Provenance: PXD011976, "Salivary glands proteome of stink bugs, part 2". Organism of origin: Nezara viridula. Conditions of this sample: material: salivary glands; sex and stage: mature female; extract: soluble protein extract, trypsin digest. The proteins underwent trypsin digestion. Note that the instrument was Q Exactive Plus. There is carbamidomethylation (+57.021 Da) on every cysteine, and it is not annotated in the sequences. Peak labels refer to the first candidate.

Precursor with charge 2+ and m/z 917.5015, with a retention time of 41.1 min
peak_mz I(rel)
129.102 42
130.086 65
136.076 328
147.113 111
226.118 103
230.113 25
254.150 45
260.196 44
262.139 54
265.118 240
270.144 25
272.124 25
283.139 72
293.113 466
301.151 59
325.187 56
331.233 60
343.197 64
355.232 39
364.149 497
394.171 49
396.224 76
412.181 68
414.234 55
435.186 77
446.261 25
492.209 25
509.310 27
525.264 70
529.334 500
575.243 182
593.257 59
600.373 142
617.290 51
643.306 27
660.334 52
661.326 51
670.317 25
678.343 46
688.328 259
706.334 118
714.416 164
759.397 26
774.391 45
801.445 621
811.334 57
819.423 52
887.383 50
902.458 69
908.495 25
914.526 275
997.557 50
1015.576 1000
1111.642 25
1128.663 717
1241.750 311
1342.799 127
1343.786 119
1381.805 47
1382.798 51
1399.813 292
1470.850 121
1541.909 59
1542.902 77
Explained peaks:
y1	147.113
y2	260.196
y3	331.233
y5	529.334
y6	600.373
y7	714.416
y8	801.445
y9	914.526
y10	1015.576
y11	1128.663
y12	1241.750
y13	1342.799
y14	1399.813
y15	1470.850
b2	293.113
b3	364.149
b4	435.186
b5	492.209
b6	593.257
b7	706.334
b8	819.423
y1-H2O	129.102
y1-NH3	130.086
y10-H2O	997.557
y11-NH3	1111.642
y14-H2O	1381.805
y14-NH3	1382.798
b6-H2O	575.243
b7-H2O	688.328
b9-H2O	902.458
a2	265.118
a7	678.343
precursor-H2O 2+	908.495
internal AGT	230.113
internal APT	270.144
internal EAA	272.124
internal NAP	283.139
internal AAGT	301.151
internal AGTL	343.197
Imm-Y	136.076
Top hit: YEAAGTLITLSNAPTAIK
Certainty: secure
Modified residues: none
Backbone bonds with an ion: 15 of 17
Protein match: Coatomer subunit beta (NEZAVI_LOCUS3390, A0A9P0H072)
Residues: 262-279
Species: Nezara viridula
Precursor neutral mass: 1832.988 Da